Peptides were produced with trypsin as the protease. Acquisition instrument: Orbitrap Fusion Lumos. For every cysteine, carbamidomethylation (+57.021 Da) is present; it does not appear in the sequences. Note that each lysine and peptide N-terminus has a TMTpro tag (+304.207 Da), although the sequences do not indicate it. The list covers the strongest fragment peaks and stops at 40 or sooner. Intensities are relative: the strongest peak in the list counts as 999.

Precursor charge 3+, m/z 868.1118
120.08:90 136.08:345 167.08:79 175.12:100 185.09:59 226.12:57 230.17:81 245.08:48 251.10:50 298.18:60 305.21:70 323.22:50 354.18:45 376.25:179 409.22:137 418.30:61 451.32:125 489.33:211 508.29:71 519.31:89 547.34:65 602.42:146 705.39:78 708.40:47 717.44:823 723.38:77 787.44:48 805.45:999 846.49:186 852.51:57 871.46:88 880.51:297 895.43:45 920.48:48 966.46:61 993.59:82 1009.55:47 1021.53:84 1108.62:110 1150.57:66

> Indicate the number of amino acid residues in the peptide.
It contains 20 residues.

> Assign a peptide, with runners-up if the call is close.
ALLDYLDENTETDPSLVFSR (confident, 99%)

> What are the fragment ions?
[(805.45, "y7"), (717.44, "b4"), (136.08, "Y immonium"), (880.51, "b5"), (489.33, "b2"), (376.25, "b1"), (602.42, "b3"), (409.22, "y3"), (1108.62, "b7"), (175.12, "y1"), (120.08, "F immonium"), (1021.53, "y9"), (993.59, "b6"), (167.08, "internal PS-H2O"), (508.29, "y4"), (305.21, "whole tag"), (1150.57, "y10"), (298.18, "internal PSL"), (185.09, "internal PS"), (852.51, "a5"), (787.44, "y7-H2O"), (920.48, "y8"), (245.08, "internal DE"), (708.40, "y6")]

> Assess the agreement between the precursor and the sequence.
Calculated m/z: 868.1118; error: 0.0 ppm.

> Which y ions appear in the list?
y1, y3, y4, y6, y7, y8, y9 and y10.